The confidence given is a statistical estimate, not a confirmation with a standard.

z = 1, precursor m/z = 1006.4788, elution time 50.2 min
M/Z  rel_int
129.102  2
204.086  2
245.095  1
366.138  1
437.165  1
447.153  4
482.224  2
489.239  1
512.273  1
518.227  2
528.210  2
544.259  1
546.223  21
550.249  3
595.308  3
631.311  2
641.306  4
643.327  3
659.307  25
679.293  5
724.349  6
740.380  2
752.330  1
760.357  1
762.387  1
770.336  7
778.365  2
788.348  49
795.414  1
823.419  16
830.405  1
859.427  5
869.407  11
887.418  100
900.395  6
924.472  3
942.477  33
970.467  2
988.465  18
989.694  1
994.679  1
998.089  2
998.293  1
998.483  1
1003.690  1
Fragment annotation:
y7 762.387
b2 +M(ox)P 245.095
b4 +SD 447.153
b5 +V 546.223
b6 +L 659.307
b7 +E 788.348
b8 +V 887.418
b5-CH4SO 482.224
b5-H2O 528.210
b6-CH4SO 595.308
b7-CH4SO 724.349
b7-H2O 770.336
b8-CH4SO 823.419
b8-H2O 869.407
a5 518.227
a6 631.311
a7 760.357
a8 859.427
p-CH4SO 942.477
p-H2O 988.465
internal PSDVL 512.273
Potential peptides:
* M(ox)PSDVLEVT (0.99)
Chemical formula: C42H71N9O17S
Theoretical neutral mass: 1005.4689 Da
Intensity explained: 86%
Cleavages seen: 6 of 8
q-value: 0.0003
Organism: Homo sapiens
Stretches of unproven order: M1-P2, S3-D4

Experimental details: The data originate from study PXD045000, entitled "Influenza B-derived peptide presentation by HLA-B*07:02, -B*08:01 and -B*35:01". Sample from Homo sapiens. Sample conditions: strain: C1R.B*35:01; material: B-lymphoblastoid cells; genotype: transfected with HLA-B*35:01; treatment: uninfected; extract: HLA class I peptides immunopurified with W6/32 antibody; fraction: pool 8. The peptides under study were measured in the absence of a protease digestion step. Tandem mass spectra were obtained on Q Exactive.